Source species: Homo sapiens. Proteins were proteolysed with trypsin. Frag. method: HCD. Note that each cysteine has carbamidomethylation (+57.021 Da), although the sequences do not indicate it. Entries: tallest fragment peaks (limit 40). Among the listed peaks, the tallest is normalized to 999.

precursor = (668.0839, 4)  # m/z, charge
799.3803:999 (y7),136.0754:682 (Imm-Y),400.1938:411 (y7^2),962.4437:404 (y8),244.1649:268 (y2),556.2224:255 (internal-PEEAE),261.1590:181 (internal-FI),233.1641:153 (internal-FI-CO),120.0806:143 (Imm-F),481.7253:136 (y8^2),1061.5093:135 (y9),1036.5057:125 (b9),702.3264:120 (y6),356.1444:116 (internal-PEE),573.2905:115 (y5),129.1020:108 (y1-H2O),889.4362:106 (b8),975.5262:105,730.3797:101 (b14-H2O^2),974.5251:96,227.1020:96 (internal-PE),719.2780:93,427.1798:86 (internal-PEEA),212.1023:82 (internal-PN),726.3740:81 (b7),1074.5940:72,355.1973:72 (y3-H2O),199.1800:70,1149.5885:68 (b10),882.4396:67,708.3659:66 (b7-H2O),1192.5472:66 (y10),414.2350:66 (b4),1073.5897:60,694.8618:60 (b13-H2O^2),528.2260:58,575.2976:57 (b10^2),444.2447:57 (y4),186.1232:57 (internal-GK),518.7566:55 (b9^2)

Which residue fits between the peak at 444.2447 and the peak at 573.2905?
The interval measures 129.0458 and matches glutamate (E), residue mass 129.0426.

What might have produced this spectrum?
1) LGKDPNTYFIVGTAMVYPEEAEPK, probability 99%

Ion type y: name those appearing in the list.
y2, y4, y5, y6, y7, y8, y9 and y10.

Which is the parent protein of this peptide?
DNA damage-binding protein 1 (DDB1, Q16531), residues 821 to 844.

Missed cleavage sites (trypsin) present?
Number missed: 1, directly after K3.

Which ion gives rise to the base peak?
What appears at m/z 799.3803 is y7, namely the last 7 residues (PEEAEPK), charge 1+.